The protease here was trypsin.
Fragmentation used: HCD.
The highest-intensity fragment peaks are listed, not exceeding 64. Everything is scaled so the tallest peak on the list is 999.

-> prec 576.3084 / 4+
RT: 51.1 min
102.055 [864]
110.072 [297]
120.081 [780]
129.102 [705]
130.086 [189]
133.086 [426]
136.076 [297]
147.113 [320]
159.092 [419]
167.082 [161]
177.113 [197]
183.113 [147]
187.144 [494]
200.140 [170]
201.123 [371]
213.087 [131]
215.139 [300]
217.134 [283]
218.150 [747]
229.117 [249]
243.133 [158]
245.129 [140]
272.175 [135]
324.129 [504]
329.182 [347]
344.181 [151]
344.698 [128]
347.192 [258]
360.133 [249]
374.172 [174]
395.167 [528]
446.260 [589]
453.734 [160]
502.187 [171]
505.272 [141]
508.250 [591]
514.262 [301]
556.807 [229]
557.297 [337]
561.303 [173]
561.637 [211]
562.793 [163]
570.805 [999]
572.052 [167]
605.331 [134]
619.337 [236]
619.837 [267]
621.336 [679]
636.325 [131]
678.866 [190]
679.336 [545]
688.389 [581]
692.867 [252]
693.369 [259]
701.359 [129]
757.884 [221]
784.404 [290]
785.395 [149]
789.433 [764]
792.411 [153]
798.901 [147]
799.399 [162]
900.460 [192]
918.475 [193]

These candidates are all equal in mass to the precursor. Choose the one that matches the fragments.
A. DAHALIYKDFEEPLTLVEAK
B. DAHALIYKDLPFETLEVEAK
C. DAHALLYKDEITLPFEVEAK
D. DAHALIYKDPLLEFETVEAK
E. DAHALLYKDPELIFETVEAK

B
The counts of b and y ions that match are 11 for A, 17 for B, 11 for C, 13 for D and 12 for E.

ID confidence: highly likely
Fragment annotation: 102.055 imm. E, 110.072 imm. H, 120.081 imm. F, 129.102 y1-H2O, 130.086 y1-NH3, 136.076 imm. Y, 147.113 y1, 187.144 TL-CO internal, 200.140 y2-H2O, 201.123 y2-NH3, 215.139 TL internal, 217.134 PF-CO internal, 218.150 y2, 229.117 DL internal, 243.133 LE internal, 245.129 PF internal, 324.129 b3, 329.182 y3-H2O, 344.181 ETL internal, 344.698 y6(2+), 347.192 y3, 374.172 PFE internal, 395.167 b4, 446.260 y4, 508.250 b5, 514.262 b9(2+), 557.297 y5-H2O, 570.805 b10(2+), 572.052 p-NH3(4+), 619.337 b11(2+), 619.837 b11(2+) iso1, 621.336 b6, 688.389 y6, 692.867 b12(2+), 693.369 b12(2+) iso1, 784.404 b7, 789.433 y7, 798.901 b14-H2O(2+), 799.399 b14-NH3(2+), 900.460 y8-H2O, 918.475 y8